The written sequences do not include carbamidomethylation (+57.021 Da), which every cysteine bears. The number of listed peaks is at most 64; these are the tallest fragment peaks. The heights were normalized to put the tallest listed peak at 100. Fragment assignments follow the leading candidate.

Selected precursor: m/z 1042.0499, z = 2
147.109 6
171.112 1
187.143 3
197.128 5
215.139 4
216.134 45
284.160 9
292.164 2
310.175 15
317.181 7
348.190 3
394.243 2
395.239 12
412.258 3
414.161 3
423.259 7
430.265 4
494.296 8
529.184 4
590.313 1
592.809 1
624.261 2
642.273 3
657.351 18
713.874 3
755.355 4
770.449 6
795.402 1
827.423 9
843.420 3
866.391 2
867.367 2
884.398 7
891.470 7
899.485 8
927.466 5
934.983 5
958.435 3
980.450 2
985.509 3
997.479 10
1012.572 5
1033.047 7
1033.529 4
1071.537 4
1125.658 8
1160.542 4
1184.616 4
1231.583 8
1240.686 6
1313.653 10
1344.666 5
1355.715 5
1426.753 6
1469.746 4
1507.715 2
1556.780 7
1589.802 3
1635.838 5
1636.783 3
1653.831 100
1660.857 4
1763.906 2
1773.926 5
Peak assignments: [(187.14, "a2"), (197.13, "b2-18"), (215.14, "b2"), (216.13, "internal SK"), (284.16, "b3-18"), (292.16, "y2-18"), (310.18, "y2"), (317.18, "internal TSK"), (348.19, "internal IYA"), (412.26, "b4-18"), (414.16, "internal PSND"), (423.26, "y3"), (430.27, "b4"), (494.30, "y4"), (529.18, "internal PSNDD"), (592.81, "b11^2"), (642.27, "internal PSNDDL"), (657.35, "y5"), (713.87, "b13^2"), (770.45, "y6"), (795.40, "b14^2"), (827.42, "y14^2"), (843.42, "b8"), (891.47, "y15^2"), (899.49, "y7"), (934.98, "y16^2"), (958.44, "b9"), (985.51, "y17^2"), (1012.57, "y8"), (1033.05, "precursor-18^2"), (1033.53, "precursor-17^2"), (1071.54, "b10"), (1125.66, "y9"), (1184.62, "b11"), (1240.69, "y10"), (1313.65, "b12"), (1355.72, "y11"), (1426.75, "b13"), (1469.75, "y12"), (1556.78, "y13"), (1589.80, "b14"), (1635.84, "y14-18"), (1653.83, "y14"), (1660.86, "b15"), (1763.91, "y15-18"), (1773.93, "b16")]
Likeliest peptide: LTSKPSNDDLLEIYALYK
Probability: 99%
Formula: C95H151N21O31; Monoisotopic mass: 2082.0885 Da; Error: -1.6 ppm; Explained intensity: 83%; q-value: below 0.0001; From protein: ACB domain-containing protein (SMACR_01001, A0A8S8ZKQ8); Observed mass: 2082.085 Da; Order not fixed by the main ion series: Y17-K18

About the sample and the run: Organism(s): Sordaria macrospora. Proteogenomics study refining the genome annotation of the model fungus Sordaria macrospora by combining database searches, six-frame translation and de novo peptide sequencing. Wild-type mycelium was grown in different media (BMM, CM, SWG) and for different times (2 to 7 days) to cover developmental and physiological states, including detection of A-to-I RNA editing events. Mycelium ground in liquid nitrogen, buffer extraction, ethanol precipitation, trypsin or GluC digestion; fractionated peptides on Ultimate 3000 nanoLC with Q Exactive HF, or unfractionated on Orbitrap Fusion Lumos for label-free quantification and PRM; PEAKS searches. The peptides result from digestion with trypsin.